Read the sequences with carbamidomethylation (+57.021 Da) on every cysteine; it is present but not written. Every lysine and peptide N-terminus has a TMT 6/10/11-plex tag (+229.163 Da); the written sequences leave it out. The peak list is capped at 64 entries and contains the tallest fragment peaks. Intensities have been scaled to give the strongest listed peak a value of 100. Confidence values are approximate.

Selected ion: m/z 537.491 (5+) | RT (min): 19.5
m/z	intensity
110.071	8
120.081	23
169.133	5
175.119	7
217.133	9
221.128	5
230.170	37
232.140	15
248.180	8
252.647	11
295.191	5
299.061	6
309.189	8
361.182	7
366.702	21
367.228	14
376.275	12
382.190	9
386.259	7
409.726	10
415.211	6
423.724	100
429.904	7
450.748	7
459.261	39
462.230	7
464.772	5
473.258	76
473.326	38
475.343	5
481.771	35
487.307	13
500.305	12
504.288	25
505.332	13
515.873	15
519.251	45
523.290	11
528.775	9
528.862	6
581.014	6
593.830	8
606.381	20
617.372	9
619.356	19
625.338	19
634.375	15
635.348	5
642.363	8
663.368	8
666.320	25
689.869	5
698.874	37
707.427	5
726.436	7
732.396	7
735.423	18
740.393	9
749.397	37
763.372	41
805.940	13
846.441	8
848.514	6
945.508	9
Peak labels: 175.119 -> y1+, 232.140 -> y2+, 361.182 -> y3+, 462.230 -> y4+, 519.251 -> y5+, 666.320 -> y6+, 763.372 -> y7+, 382.190 -> y7++, 625.338 -> y9++, 698.874 -> y10++, 749.397 -> y11++, 805.940 -> y12++, 367.228 -> b1+, 504.288 -> b2+, 252.647 -> b2++, 617.372 -> b3+, 309.189 -> b3++, 732.396 -> b4+, 366.702 -> b4++, 846.441 -> b5+, 423.724 -> b5++, 945.508 -> b6+, 473.258 -> b6++, 593.830 -> b8++, 429.904 -> b9+++, 689.869 -> y10-H2O++, 740.393 -> y11-H2O++, 415.211 -> b5-NH3++, 528.775 -> b7-NH3++, 635.348 -> b9-H2O++, 487.307 -> internal KE, 505.332 -> internal FK, 606.381 -> internal TFK, 634.375 -> internal FKE, 735.423 -> internal TFKE, 110.071 -> imm(H), 120.081 -> imm(F), 230.170 -> tag ion
Proposed sequence: HHIDNVQITFKEPFGTEGR
Assignment confidence: 0.99
Not ruled out: none found
Elemental formula: C115[13C]8H189N31[15N]2O34; Intensity explained: 71%; Backbone bonds with an ion: 17 of 18; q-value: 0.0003; Source protein: Glucose-6-phosphate 1-dehydrogenase (CTHT_0057650, G0SCL4); Position in protein: 215-233; Observed mass: 2682.419 Da

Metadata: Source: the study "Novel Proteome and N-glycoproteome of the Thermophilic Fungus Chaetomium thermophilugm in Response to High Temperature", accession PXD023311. Derived from Thermochaetoides thermophila. Recorded for this sample: strain: CGMCC 3.17990; material: mycelium; medium: CCM medium; time: 3 days growth; temperature: 30, 50 and 55 °C mixed in one TMT set; fraction: 7. The protease used was trypsin. Acquisition details: instrument Q Exactive Plus, fragmentation HCD.